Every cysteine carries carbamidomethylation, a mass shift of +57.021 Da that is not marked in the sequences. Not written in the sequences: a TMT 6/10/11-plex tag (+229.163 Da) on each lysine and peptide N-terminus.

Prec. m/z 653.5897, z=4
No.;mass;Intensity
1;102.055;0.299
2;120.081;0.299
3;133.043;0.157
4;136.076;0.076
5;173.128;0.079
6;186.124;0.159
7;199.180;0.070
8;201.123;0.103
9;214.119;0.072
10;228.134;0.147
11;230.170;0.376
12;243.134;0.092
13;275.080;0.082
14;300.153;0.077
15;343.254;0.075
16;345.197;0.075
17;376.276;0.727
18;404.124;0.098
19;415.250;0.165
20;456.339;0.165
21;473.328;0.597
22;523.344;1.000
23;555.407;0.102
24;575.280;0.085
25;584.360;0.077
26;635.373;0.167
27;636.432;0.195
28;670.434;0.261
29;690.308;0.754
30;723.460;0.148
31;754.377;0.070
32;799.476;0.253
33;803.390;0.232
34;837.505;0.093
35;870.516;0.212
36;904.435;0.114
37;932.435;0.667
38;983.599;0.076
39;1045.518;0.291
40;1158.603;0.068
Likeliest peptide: GQCDLELINVCNENSLFK
Confidence: 99%
PTMs: only the fixed ones | Error: +4.2 ppm | Matched intensity: 73% | Species: Rattus norvegicus | Order not shown by the fragments: G1-Q2, N9-E13
Assignments:
523.344 y2
690.308 b4
376.276 y1
932.435 b6
230.170 whole tag
102.055 imm E
120.081 imm F
1045.518 b7
803.390 b5
636.432 y3
415.250 b2
186.124 int. NV-CO
133.043 imm C(cam)
723.460 y4
228.134 int. IN
904.435 a6
201.123 int. SL
404.124 int. QCD
837.505 y5
243.134 int. LE
575.280 b3
275.080 int. CN
173.128 int. SL-CO
214.119 int. NV
1158.603 b8

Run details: Sample: Rattus norvegicus. The sample: strain: INS-1E; material: cell lysate; medium: Krebs-Ringer bicarbonate HEPES buffer; extract: TiO2 phosphopeptide-enriched; multiplexed conditions: high glucose 16.7 mM and low glucose 2.5 mM at 5, 30 and 60 min. Enzyme used for proteolysis: trypsin. What were the spectra measured on? LTQ Orbitrap Elite.